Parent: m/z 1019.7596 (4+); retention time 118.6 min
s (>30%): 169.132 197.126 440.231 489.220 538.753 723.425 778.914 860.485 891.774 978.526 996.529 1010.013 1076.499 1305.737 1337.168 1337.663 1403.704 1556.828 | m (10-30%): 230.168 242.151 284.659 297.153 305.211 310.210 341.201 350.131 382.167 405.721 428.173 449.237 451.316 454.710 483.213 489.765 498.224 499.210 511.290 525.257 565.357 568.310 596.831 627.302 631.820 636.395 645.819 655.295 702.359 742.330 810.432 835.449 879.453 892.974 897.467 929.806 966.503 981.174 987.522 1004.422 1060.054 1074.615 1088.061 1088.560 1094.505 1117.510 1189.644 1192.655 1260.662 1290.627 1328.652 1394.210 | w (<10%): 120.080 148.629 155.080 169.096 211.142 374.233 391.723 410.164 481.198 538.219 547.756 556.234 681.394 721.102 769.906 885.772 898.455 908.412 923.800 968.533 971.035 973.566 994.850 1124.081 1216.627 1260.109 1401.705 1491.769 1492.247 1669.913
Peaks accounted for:
451.316	y1
565.357	y2
636.395	y3
723.425	y4
860.485	y5
973.566	y6
1074.615	y7
1189.644	y8
1260.662	y9
1556.828	y12
778.914	y12++
1669.913	y13
835.449	y13++
892.974	y14++
966.503	y15++
1010.013	y16++
1088.061	y18++
1216.627	y21++
1260.109	y22++
1337.168	y24++
891.774	y24+++
1491.769	y27++
994.850	y27+++
908.412	b5
454.710	b5++
498.224	b6++
1094.505	b7
547.756	b7++
1290.627	b9
645.819	b9++
1403.704	b10
702.359	b10++
769.906	y12-H2O++
1328.652	y24-NH3++
511.290	b2-H3PO4
568.310	b3-H3PO4
284.659	b3-H3PO4++
681.394	b4-H3PO4
341.201	b4-H3PO4++
810.432	b5-H3PO4
405.721	b5-H3PO4++
897.467	b6-H3PO4
449.237	b6-H3PO4++
489.220	b6-H2O++
996.529	b7-H3PO4
1076.499	b7-H2O
538.753	b7-H2O++
1192.655	b9-H3PO4
596.831	b9-H3PO4++
1305.737	b10-H3PO4
155.080	internal PG
169.096	internal PA
169.132	internal VP-CO
197.126	internal VP
211.142	internal LP
297.153	internal PAQ
310.210	internal PVL
350.131	internal SFD
428.173	internal PGSGE
483.213	internal PAQAD
499.210	internal PGSGEA
120.080	imm F
305.211	tag ion
1088.560	y18++ M+1
1337.663	y24++ M+1
Candidate: [TMTpro]-S[Phospho]HGLESVPVLPGSGEAGVSFDLPAQADTLHSANK[TMTpro], 0.99
Modifications: a TMTpro tag on the N-terminus, phosphorylation on S1 and a TMTpro tag on K34
Formula: C163[13C]14H282N43[15N]4O60P
Explained intensity: 75%
Bond coverage: 22 of 33
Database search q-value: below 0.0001
Measured neutral mass: 4075.009 Da
Order not fixed by the main ion series: S1-E5, P8-V9, P11-G12, G14-A16, G17-V18, P23-Q25

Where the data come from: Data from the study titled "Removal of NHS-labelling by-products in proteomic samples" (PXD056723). The study's record names Homo sapiens and Bos taurus. Sample conditions: strain: Expi293; material: cell line tryptic peptides; treatment: pooled quench conditions; extract: phosphopeptide enriched (Zr IMAC); pooled channels: Tris, hydroxylamine, methylamine quench. Enzyme: trypsin. The fragmentation method was HCD, and the measurements were made on Orbitrap Ascend.